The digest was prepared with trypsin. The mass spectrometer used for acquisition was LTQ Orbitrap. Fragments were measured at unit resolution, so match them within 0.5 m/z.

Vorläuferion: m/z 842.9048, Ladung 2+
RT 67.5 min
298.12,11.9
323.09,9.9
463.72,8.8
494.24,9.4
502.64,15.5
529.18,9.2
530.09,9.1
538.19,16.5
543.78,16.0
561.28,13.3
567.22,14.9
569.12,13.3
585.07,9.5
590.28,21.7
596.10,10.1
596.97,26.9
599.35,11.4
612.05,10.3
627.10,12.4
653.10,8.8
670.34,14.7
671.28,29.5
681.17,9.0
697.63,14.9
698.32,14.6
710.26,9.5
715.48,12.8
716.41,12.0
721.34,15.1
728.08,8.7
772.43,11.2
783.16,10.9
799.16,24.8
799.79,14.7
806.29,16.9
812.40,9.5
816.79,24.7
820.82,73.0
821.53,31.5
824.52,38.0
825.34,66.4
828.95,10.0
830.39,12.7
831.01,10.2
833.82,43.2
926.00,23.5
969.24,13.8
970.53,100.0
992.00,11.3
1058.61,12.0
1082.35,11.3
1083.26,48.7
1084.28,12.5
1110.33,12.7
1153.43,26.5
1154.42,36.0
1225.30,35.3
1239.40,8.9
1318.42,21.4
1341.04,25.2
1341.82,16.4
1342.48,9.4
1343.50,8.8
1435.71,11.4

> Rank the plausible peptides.
C(cam)GNQAAIMELDDTLK(+6)
Confidence: very strong

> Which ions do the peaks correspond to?
b6-17 585.07; y5 596.97; y6 710.26; prec-18^2 833.82; y8 970.53; y9 1083.26; y9 M+1 1084.28; y10 1154.42; y11 1225.30; b12 1318.42

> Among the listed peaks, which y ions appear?
y5, y6, y8, y9, y10 and y11.

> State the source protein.
Serine/threonine-protein phosphatase 2A catalytic subunit alpha isoform (Ppp2ca, P63330), residues 269 to 283; the same sequence is also encoded elsewhere (other genes: 1).